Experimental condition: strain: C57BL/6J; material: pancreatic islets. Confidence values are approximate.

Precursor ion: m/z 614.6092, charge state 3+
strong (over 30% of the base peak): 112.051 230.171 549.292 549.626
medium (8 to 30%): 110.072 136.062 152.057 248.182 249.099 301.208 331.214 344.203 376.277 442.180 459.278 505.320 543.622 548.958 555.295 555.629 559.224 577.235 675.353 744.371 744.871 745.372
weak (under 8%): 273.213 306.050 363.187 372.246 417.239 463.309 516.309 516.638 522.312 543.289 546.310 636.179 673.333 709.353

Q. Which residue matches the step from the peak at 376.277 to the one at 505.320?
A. The spacing of 129.043 matches glutamate (E), whose residue mass is 129.043.

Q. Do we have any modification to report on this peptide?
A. Affirmative: a TMT 6/10/11-plex tag on the N-terminus, phosphorylation on S6, phosphorylation on S7 and a TMT 6/10/11-plex tag on K12.

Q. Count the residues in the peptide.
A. It contains 12 residues.

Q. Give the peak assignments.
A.
376.277	y1 +K[TMT6plex]
505.320	y2 +E
331.214	y3²⁺ +R
417.239	y5²⁺ +GD
301.208	b1 +[TMT6plex]-A
372.246	b2 +A
459.278	b3 +S
546.310	b4 +S
675.353	b5 +E
744.371	b6-H3PO4
273.213	a1
230.171	intact tag

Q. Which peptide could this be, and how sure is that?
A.
#1 [TMT6plex]-AASSES[Phospho]S[Phospho]GDREK[TMT6plex]: 95%

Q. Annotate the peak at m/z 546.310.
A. The signal at m/z 546.310 is annotated b4: the first 4 residues (AASS), charge 1+.

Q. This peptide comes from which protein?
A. Splicing factor 3B subunit 2 (Sf3b2, Q3UJB0), residues 324 to 335.